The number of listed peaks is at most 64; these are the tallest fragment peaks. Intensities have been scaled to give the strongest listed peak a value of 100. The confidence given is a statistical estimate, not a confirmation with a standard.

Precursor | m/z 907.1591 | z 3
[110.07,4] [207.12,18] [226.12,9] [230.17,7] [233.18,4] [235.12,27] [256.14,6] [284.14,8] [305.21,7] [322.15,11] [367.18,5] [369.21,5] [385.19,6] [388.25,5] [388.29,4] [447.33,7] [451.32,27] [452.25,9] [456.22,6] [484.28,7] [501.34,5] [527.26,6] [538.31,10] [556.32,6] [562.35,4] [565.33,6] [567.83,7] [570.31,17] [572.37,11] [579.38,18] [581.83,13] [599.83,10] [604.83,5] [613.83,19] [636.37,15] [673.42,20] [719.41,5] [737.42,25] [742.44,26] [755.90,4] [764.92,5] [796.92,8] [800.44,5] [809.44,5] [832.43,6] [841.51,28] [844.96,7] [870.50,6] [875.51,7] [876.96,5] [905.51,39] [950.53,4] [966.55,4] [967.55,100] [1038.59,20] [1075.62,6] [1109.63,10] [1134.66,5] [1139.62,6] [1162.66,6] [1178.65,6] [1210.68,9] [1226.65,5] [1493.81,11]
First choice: [TMTpro]-M[Oxidation]IATPAPHSPWTAAPQYQK[TMTpro]
Assignment confidence: 99%
Other contenders: none
Chemical formula: C112[13C]14H193N27[15N]4O33S | Share of listed intensity explained: 83% | Cleavages seen: 15 of 18 | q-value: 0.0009 | Protein: N-acetylglucosamine-6-sulfatase (GNS, P15586) | Location: 228-246 | Species: Homo sapiens | Precursor neutral mass: 2718.455 Da | Termini: one end was not made by the enzyme | Residues whose order the peaks leave open: P5-A6, P7-H8, P10-W11
Annotated peaks: y1 at 451.32, y2 at 579.38, y3 at 742.44, y4 at 870.50, y5 at 967.55, y5++ at 484.28, y6 at 1038.59, y7 at 1109.63, y8 at 1210.68, y10 at 1493.81, b1 at 452.25, b2 at 565.33, b3 at 636.37, b4 at 737.42, b6 at 905.51, b8 at 1139.62, b8++ at 570.31, b9 at 1226.65, b9++ at 613.83, b14++ at 876.96, y2-NH3 at 562.35, y5-NH3 at 950.53, b2-CH4SO at 501.34, b3-CH4SO at 572.37, b4-CH4SO at 673.42, b4-H2O at 719.41, b6-CH4SO at 841.51, b8-CH4SO at 1075.62, b9-CH4SO at 1162.66, b9-H2O++ at 604.83, b12-H2O++ at 796.92, b13-H2O++ at 832.43, internal PH-CO at 207.12, internal PQ at 226.12, internal PH at 235.12, internal PW-CO at 256.14, internal PW at 284.14, internal PHS at 322.15, internal PWT-H2O at 367.18, internal PWT at 385.19, internal PWTA at 456.22, internal PWTAA at 527.26, immonium H at 110.07, whole tag at 305.21

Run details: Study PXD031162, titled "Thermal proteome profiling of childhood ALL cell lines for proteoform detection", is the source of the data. Organism of origin: Homo sapiens. The sample: material: cells; health: childhood B cell precursor acute lymphoblastic leukemia; extract: soluble protein after heat treatment; fraction: 57. Protein digestion was performed with trypsin. Fragmentation was carried out by HCD, with Q Exactive HF as the instrument.